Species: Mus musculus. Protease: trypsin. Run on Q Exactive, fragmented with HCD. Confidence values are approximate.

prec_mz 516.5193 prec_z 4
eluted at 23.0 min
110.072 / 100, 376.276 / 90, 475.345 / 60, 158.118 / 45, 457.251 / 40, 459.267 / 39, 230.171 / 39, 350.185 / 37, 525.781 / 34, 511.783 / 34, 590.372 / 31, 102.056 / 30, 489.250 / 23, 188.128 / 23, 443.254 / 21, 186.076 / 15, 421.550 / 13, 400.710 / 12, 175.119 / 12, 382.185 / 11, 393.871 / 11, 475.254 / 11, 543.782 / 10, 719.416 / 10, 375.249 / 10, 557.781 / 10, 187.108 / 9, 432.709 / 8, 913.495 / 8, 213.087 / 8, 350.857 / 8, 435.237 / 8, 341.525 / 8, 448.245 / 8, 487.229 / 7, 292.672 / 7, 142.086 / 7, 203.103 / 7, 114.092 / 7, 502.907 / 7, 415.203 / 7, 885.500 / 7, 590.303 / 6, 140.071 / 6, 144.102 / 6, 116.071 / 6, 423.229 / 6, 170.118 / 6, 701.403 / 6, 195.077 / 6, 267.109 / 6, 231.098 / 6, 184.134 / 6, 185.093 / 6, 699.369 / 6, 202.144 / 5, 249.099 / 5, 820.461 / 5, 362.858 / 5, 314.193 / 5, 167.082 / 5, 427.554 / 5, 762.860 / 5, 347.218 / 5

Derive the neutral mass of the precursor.
2062.048 Da, found by subtracting 1.00728 from the m/z and multiplying the difference by 4.

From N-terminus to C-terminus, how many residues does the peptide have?
13 residues long.

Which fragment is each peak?
376.276 y1; 475.345 y2; 590.372 y3; 719.416 y4; 820.461 y5; 475.254 y6²⁺; 543.782 y7²⁺; 362.858 y7³⁺; 382.185 b4²⁺; 432.709 b5²⁺; 489.250 b6²⁺; 557.781 b7²⁺; 415.203 b8³⁺; 701.403 y4-H2O; 913.495 b6-CH4SO; 102.056 immonium E; 110.072 immonium H; 230.171 whole tag

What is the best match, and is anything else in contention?
(tmt)-M(ox)RDDTLHETEDVK(tmt)
ID confidence: 99%